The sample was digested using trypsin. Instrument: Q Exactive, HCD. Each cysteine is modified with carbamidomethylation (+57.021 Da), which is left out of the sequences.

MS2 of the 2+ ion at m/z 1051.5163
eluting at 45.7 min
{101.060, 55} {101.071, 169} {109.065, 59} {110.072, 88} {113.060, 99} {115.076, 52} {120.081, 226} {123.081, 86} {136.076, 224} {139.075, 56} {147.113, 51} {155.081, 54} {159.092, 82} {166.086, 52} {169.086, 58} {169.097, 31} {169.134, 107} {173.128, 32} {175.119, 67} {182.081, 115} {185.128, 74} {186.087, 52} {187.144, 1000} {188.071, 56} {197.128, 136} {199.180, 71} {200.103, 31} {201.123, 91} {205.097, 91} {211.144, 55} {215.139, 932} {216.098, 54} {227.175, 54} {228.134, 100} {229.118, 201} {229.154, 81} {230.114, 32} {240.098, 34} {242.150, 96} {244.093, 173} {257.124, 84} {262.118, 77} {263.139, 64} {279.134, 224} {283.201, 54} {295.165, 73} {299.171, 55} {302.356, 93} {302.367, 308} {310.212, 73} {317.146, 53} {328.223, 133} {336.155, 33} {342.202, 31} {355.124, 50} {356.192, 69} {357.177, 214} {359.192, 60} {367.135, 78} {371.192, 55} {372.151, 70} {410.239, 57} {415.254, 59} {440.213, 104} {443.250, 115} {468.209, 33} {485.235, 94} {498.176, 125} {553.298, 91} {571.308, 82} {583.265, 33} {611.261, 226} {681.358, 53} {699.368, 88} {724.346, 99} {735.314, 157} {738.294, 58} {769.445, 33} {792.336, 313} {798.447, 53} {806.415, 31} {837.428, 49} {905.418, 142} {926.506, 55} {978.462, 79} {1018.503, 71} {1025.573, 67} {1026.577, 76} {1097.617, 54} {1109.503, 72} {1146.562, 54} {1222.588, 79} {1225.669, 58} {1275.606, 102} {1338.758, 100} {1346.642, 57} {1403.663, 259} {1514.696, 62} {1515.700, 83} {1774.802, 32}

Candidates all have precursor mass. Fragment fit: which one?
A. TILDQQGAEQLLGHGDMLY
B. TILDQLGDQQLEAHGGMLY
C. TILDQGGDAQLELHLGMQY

A (TILDQQGAEQLLGHGDMLY). Matched fragment ions of the b and y series: 16 for A, 7 for B and 6 for C.

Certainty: very high
Peak annotations: 101.071 Imm-Q, 110.072 Imm-H, 136.076 Imm-Y, 182.081 y(1), 186.087 internal QG, 187.144 a(2), 197.128 b(2)-H2O, 199.180 internal IL-CO, 201.123 internal LD-CO, 215.139 b(2), 216.098 internal DQ-CO, 227.175 internal IL, 229.118 internal LD, 242.150 internal QL, 244.093 internal DQ, 257.124 internal QQ, 295.165 y(2), 310.212 b(3)-H2O, 328.223 b(3), 342.202 internal ILD, 357.177 internal LDQ, 367.135 internal GHGD, 371.192 internal EQL, 372.151 internal DQQ, 415.254 a(4), 443.250 b(4), 485.235 internal LDQQ, 553.298 b(5)-H2O, 571.308 b(5), 681.358 b(6)-H2O, 699.368 b(6), 735.314 y(6), 792.336 y(7), 905.418 y(8), 1018.503 y(9), 1146.562 y(10), 1275.606 y(11), 1346.642 y(12), 1403.663 y(13), 1514.696 y(14)-NH3, 1515.700 y(14)-NH3+i, 1774.802 y(16)